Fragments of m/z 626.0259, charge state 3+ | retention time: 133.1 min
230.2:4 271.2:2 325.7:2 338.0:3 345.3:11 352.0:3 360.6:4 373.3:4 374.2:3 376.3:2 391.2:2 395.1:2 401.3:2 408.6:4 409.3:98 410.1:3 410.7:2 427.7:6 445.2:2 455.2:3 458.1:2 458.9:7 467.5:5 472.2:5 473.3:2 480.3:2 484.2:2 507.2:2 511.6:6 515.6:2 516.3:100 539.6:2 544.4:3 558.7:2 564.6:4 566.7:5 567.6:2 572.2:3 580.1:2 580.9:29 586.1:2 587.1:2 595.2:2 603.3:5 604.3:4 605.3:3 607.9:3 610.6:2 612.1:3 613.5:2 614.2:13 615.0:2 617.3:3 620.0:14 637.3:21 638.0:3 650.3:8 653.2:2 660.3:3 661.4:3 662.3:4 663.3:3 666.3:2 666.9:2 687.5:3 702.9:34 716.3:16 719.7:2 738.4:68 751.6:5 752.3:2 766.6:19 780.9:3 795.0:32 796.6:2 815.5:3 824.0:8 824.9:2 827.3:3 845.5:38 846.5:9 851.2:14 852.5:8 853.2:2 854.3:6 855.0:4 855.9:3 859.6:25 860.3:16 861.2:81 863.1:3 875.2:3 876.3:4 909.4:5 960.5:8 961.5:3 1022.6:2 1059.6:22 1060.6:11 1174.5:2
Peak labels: 603.3 = y5, 716.3 = y6, 845.5 = y7, 960.5 = y8, 1059.6 = y9, 1174.5 = y10, 766.6 = y11^2, 345.3 = b1, 409.3 = b3^2, 516.3 = b5^2, 580.9 = b6^2, 637.3 = b7^2, 702.9 = b8^2, 738.4 = b9^2, 795.0 = b10^2, 271.2 = y2-NH3, 620.0 = precursor-H2O^3, 846.5 = y7 13C, 961.5 = y8 13C, 1060.6 = y9 13C
Shortlist:
#1 (+229.16)-DK(+229.16)DVDELMALLR [high, 99%]
Modified residues: a TMT 6/10/11-plex tag on the N-terminus and a TMT 6/10/11-plex tag on K2 | Error: +0.9 ppm | Source protein: WASH complex subunit 4 (PAPYR_618, A0ABQ8UUT7) | Location: 586-597 | Order taken from the database: L11-R12

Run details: Sample: Paratrimastix pyriformis. Experimental condition: material: cells; tmt channels: differential centrifugation subcellular fractions (LOPIT). Enzyme: trypsin. Instrument = Orbitrap Fusion; fragmentation = CID. Fragment m/z values are accurate only to about 0.5.